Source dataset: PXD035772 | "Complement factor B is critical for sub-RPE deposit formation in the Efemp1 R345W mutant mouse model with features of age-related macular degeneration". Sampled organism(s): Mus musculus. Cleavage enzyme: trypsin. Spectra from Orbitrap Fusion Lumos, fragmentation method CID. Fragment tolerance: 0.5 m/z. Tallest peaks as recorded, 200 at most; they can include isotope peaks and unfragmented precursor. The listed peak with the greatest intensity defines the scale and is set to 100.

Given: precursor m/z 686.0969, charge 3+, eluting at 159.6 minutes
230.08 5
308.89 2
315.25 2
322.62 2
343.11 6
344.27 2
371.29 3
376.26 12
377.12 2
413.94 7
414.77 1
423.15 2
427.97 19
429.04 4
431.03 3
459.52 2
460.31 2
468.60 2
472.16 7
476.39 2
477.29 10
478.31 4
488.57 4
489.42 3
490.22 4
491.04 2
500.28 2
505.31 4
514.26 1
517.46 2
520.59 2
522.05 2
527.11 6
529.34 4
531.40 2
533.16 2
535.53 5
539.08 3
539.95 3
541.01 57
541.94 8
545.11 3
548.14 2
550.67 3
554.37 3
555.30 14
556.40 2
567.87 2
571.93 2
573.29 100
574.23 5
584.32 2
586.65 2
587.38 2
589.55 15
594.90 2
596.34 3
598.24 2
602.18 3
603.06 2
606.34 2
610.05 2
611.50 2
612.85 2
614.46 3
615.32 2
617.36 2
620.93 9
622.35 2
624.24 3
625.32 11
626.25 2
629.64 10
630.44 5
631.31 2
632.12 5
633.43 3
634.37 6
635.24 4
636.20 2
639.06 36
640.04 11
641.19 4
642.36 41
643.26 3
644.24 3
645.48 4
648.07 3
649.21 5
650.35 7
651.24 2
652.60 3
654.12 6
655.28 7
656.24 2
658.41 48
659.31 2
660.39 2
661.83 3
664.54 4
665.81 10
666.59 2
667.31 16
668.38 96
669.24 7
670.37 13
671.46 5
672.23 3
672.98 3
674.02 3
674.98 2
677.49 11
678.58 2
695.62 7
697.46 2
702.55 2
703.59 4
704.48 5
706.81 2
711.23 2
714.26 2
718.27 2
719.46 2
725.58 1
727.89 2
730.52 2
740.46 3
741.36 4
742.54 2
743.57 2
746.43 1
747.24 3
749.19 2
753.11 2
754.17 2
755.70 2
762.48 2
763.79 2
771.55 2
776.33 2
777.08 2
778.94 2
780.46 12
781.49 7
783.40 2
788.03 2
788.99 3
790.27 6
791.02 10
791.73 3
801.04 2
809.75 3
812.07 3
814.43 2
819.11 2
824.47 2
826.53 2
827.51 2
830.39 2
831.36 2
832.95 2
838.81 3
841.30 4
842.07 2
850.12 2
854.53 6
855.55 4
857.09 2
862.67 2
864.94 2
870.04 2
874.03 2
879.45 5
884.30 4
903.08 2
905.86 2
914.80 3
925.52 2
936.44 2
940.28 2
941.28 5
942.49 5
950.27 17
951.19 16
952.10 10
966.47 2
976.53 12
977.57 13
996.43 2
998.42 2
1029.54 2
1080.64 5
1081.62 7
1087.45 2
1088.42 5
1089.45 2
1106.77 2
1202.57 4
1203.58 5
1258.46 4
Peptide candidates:
* [+229.1629]-GK[+229.1629]PLPEPVLW[+3.9949]TK[+229.1629] (90%)
Modified residues: a TMT 6/10/11-plex tag on the N-terminus, a TMT 6/10/11-plex tag on K2, oxidation to kynurenine on W10 and a TMT 6/10/11-plex tag on K12; Formula: C89[13C]12H165N18[15N]3O23; Explained intensity: 23%; Backbone bonds with an ion: 8 of 11; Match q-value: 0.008; From protein: Cell adhesion molecule 2 (Cadm2, Q8BLQ9); Organism: Mus musculus; Order not shown by the fragments: G1-P3, P5-E6
Assigned peaks: b_6++ at 541.01, y_9++ at 658.41, b_8++ at 639.06, b_4++ at 427.97, y_3+ at 667.31, b_7++ at 589.55, y_1+ at 376.26, y_4+ at 780.46, y_6+ at 976.53, y_2+ at 477.29, b_4+ at 854.53, b_6+ at 1080.64, y_5+ at 879.45, y_2+ iso1 at 478.31, y_8+ at 1202.57, b_4+ iso1 at 855.55, y_4-H2O+ at 762.48, y_1+ iso1 at 377.12